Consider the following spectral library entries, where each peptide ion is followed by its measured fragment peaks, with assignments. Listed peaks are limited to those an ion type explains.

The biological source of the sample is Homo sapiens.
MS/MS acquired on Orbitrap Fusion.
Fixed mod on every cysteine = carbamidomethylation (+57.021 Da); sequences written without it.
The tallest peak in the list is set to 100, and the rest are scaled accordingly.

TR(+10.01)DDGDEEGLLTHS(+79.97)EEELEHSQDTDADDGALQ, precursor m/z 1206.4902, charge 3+
130.050	54	y1-NH3
147.076	100	y1
243.134	11	y2-NH3
244.093	13	int. QD
260.161	71	y2
268.164	5	b2
357.177	6	int. DGAL
359.120	9	int. ADDG
383.191	13	b3
498.218	39	b4
670.266	36	b6
725.325	6	b13(2+)
759.835	11	b14-H3PO4(2+)
799.308	10	b7
824.354	10	b15-H3PO4(2+)
928.349	15	b8
937.866	7	b16(2+)
953.395	8	b17-H3PO4(2+)
985.366	12	b9
1002.392	12	b17(2+)
1074.457	9	b19-H3PO4(2+)
1074.957	15	b19-H3PO4(2+) 13C
1098.453	21	b10
1123.442	7	b19(2+)
1211.535	21	b11
1294.571	7	b12-H2O
1308.050	6	b23-H3PO4(2+)
1312.578	12	b12
Conf.: secure, 98%

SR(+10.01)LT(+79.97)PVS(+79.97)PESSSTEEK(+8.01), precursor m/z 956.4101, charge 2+
137.116	10	y1-H2O
155.128	9	y1
254.150	8	b2
266.160	15	y2-H2O
284.172	12	y2
367.233	7	b3
395.207	5	y3-H2O
450.272	100	b4-H3PO4
548.250	7	b4
646.393	8	b6-H3PO4
688.325	7	y6
716.386	5	a6
744.378	5	b6
775.358	12	y7
813.396	18	b7-H3PO4
907.421	48	precursor-H3PO4(2+)
983.449	5	y9-H2O
1001.456	21	y9
1039.487	6	b9-H3PO4
1070.483	8	y10-H3PO4
1266.603	21	y12-H3PO4
1364.572	7	y12
Conf.: probable, 95%

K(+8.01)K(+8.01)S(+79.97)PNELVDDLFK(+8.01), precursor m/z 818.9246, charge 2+
120.081	58	immonium F
137.116	84	y1-H2O
155.127	48	y1
273.226	61	b2
302.197	68	y2
415.282	26	y3
530.311	32	y4
645.341	32	y5
668.332	14	b11(2+)
769.942	81	precursor-H3PO4(2+)
770.442	100	precursor-H3PO4(2+) 13C
857.497	13	y7
1197.637	56	y10
1266.654	34	y11-H3PO4
1267.649	34	y11-H3PO4 13C
Conf.: secure, 99%

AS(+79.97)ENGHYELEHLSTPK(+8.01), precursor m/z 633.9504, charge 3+
136.076	41	immonium Y
137.117	63	y1-H2O
155.128	20	y1
234.170	19	y2-H2O
252.182	100	y2
345.708	32	y6(2+)
353.231	17	y3
440.263	32	y4
553.352	35	y5
601.300	53	precursor-H3PO4(3+)
625.270	17	b11-H3PO4(2+)
625.777	18	b11-H3PO4(2+) 13C
681.360	18	y11(2+)
690.405	30	y6
709.867	16	y12(2+)
766.881	20	y13(2+)
819.447	20	y7
1061.583	24	y9
1112.480	25	b10-H3PO4
1224.648	19	y10
Conf.: secure, 99%

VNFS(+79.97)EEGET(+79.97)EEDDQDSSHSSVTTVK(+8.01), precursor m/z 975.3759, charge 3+
120.081	44	immonium F
137.117	64	y1-H2O
155.128	51	y1
197.094	17	b2-NH3
214.120	100	b2
254.197	19	y2
355.246	23	y3
361.188	16	b3
456.294	33	y4
642.399	17	y6
729.428	36	y7
757.355	28	y14(2+)
866.484	24	y8
953.514	16	y9
1020.939	34	y19-H3PO4(2+)
1040.562	25	y10
1085.475	19	y20-H3PO4(2+)
1155.568	19	y11
1190.467	19	y21-NH3(2+)
Conf.: secure, 98%